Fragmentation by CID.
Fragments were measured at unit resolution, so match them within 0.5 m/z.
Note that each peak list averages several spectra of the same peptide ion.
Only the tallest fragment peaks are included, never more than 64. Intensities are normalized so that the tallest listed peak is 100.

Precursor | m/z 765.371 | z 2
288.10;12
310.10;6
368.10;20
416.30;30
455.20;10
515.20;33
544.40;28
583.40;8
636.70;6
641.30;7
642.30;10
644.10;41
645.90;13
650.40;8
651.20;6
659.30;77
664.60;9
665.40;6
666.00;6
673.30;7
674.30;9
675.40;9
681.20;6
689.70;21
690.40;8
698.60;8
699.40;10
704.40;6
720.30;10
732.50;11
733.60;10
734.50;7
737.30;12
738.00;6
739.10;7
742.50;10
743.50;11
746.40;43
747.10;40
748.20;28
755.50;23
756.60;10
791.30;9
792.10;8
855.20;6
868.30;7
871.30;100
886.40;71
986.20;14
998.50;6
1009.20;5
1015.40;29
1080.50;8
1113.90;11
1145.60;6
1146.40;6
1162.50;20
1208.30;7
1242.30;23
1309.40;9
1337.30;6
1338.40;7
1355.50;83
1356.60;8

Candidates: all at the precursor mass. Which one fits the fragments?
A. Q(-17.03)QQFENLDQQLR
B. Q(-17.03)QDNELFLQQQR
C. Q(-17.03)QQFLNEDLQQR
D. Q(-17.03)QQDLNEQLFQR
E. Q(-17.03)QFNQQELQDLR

Pick A, Q(-17.03)QQFENLDQQLR. Series b and y, matched ions: 15 for A, 2 for B, 11 for C, 5 for D and 7 for E.

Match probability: 99%
Peak assignments: [(288.10, "y(2)"), (368.10, "b(3)"), (416.30, "y(3)"), (515.20, "b(4)"), (544.40, "y(4)"), (636.70, "y(10)-18^2"), (641.30, "y(5)-18"), (642.30, "y(5)-17"), (644.10, "b(5)"), (645.90, "y(10)^2"), (659.30, "y(5)"), (868.30, "y(7)-18"), (871.30, "b(7)"), (886.40, "y(7)"), (986.20, "b(8)"), (998.50, "y(8)-17"), (1015.40, "y(8)"), (1145.60, "y(9)-17"), (1162.50, "y(9)"), (1338.40, "b(11)-17"), (1355.50, "b(11)"), (1356.60, "b(11) M+1")]